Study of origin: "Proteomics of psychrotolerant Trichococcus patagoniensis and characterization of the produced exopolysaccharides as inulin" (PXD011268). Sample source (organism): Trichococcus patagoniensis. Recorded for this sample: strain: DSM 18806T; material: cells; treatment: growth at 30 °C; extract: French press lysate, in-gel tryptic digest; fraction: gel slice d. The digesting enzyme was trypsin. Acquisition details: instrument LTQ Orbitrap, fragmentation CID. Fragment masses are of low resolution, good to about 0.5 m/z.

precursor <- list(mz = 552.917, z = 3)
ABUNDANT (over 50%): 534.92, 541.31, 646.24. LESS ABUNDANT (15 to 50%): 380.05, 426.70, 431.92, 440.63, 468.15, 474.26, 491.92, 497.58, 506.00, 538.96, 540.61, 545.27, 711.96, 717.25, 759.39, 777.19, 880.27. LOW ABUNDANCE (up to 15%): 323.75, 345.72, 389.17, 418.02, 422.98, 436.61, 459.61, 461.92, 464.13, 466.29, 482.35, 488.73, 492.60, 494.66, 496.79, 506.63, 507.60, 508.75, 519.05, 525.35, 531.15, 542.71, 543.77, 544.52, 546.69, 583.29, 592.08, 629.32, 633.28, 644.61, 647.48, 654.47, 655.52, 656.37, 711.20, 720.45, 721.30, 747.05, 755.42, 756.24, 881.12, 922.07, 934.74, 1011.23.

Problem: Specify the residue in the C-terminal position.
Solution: K (lysine).

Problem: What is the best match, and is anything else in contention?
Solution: DTDRDNYMTAQQAK (confidence 0.99)

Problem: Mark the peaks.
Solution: {"y4": 474.26, "y5": 545.27, "y6": 646.24, "y7": 777.19, "y7 2+": 389.17, "b6": 717.25, "b7": 880.27, "b7 2+": 440.63, "b8": 1011.23, "b8 2+": 506.00, "b10 2+": 592.08, "b11 2+": 656.37, "b12 2+": 720.45, "b10-H2O 2+": 583.29, "b8-NH3 2+ or b8-H2O 2+": 497.58, "b7 M+1": 881.12}

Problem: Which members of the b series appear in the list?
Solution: b6, b7, b8, b10, b11 and b12.

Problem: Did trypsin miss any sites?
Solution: Missed cleavages: 1; C-terminal to R4.

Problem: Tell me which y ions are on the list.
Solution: y4, y5, y6 and y7.